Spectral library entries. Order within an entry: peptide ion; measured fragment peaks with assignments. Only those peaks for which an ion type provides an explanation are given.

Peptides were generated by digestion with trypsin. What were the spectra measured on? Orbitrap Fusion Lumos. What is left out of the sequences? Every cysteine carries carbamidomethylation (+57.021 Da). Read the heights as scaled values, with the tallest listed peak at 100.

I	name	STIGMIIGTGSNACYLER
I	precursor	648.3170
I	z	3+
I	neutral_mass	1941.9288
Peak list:
158.092 = 7 "y1-NH3"
161.092 = 13 "a2"
175.119 = 36 "y1"
189.086 = 14 "b2"
284.160 = 15 "b3-H2O"
302.153 = 24 "int. IGM"
304.163 = 13 "y2"
341.182 = 8 "b4-H2O"
400.221 = 7 "y3-NH3"
417.244 = 16 "y3"
472.228 = 15 "b5-H2O"
490.230 = 12 "b5"
580.307 = 63 "y4"
603.313 = 9 "b6"
740.338 = 100 "y5"
811.371 = 73 "y6"
925.416 = 34 "y7"
995.435 = 8 "y8-NH3"
1012.451 = 23 "y8"
1069.474 = 37 "y9"
1170.507 = 10 "y10"
1209.522 = 29 "y11-H2O"
1227.534 = 69 "y11"
1323.608 = 9 "y12-NH3"
1340.605 = 9 "y12"
Estimated confidence: secure

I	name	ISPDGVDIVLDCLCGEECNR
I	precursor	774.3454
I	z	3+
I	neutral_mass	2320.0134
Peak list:
173.129 = 6 "a2"
175.119 = 26 "y1"
201.123 = 19 "b2"
328.186 = 8 "int. VDI"
369.177 = 7 "int. PDGV"
389.145 = 5 "int. LDC"
449.193 = 14 "y3"
484.203 = 30 "int. PDGVD"
569.289 = 15 "b6"
578.233 = 24 "y4"
597.287 = 17 "int. PDGVDI"
666.314 = 6 "b7-H2O"
684.319 = 15 "b7"
707.281 = 9 "y5"
747.278 = 6 "y6-NH3"
764.299 = 74 "y6"
779.388 = 7 "b8-H2O"
797.394 = 6 "b8"
878.473 = 6 "b9-H2O"
896.462 = 7 "b9"
907.301 = 9 "y7-NH3"
924.327 = 100 "y7"
1020.377 = 9 "y8-NH3"
1037.416 = 17 "y8"
1197.447 = 20 "y9"
1312.463 = 27 "y10"
1425.549 = 18 "y11"
Estimated confidence: secure

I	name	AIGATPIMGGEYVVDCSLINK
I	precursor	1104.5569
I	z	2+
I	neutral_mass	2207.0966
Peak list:
157.133 = 16 "a2"
185.128 = 15 "b2"
212.103 = 15 "int. GAT-H2O"
230.113 = 24 "int. GAT"
242.150 = 41 "b3"
261.156 = 29 "y2"
345.087 = 30 "int. DCS-H2O"
363.097 = 43 "int. DCS"
374.240 = 16 "y3"
585.271 = 22 "int. PIMGGE"
734.383 = 44 "y6"
849.413 = 69 "y7"
948.481 = 60 "y8"
1047.540 = 25 "y9"
1210.607 = 24 "y10"
1339.653 = 31 "y11"
1396.678 = 32 "y12"
1453.702 = 99 "y13"
1584.739 = 82 "y14"
1794.880 = 100 "y16"
Estimated confidence: secure

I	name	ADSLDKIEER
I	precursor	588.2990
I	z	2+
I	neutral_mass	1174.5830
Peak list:
159.076 = 12 "a2"
175.119 = 45 "y1"
187.071 = 19 "b2"
256.093 = 13 "b3-H2O"
274.103 = 23 "b3"
304.162 = 29 "y2"
316.151 = 8 "int. DSL"
329.181 = 11 "y5-NH3(2+)"
395.209 = 8 "y6(2+)"
433.204 = 23 "y3"
451.749 = 12 "y7(2+)"
546.290 = 42 "y4"
579.789 = 13 "precursor-NH3(2+)"
657.354 = 14 "y5-NH3"
674.381 = 79 "y5"
772.383 = 7 "y6-NH3"
789.405 = 100 "y6"
902.491 = 14 "y7"
971.520 = 11 "y8-H2O"
989.519 = 88 "y8"
1104.550 = 32 "y9"
Estimated confidence: secure

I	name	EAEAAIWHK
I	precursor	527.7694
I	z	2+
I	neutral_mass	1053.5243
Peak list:
102.055 = 31 "a1"
110.071 = 17 "imm H"
115.087 = 2 "int. AA-CO"
129.102 = 9 "y1-H2O"
130.086 = 8 "y1-NH3"
143.081 = 3 "int. AA"
147.113 = 16 "y1"
159.092 = 9 "imm W"
173.092 = 57 "a2"
183.076 = 52 "b2-H2O"
201.087 = 51 "b2"
254.114 = 2 "int. AEA-H2O"
256.166 = 3 "int. AAI"
266.161 = 31 "y2-H2O"
272.124 = 11 "int. AEA"
284.172 = 79 "y2"
292.171 = 4 "y4(2+)"
296.150 = 7 "int. WH-CO"
312.119 = 57 "b3-H2O"
324.146 = 40 "int. WH"
330.130 = 11 "b3"
383.157 = 46 "b4-H2O"
385.209 = 4 "int. EAAI"
401.168 = 3 "b4"
427.731 = 3 "y7(2+)"
437.228 = 15 "int. IWH"
442.244 = 3 "int. AAIW"
452.241 = 5 "y3-H2O"
453.229 = 6 "y3-NH3"
454.194 = 18 "b5-H2O"
470.251 = 81 "y3"
472.204 = 5 "b5"
508.266 = 8 "int. AIWH"
565.326 = 4 "y4-H2O"
567.277 = 4 "b6-H2O"
583.335 = 53 "y4"
654.371 = 89 "y5"
725.409 = 100 "y6"
753.357 = 2 "b7-H2O"
836.441 = 58 "y7-H2O"
854.451 = 50 "y7"
908.428 = 2 "b8"
925.486 = 17 "y8"
Estimated confidence: secure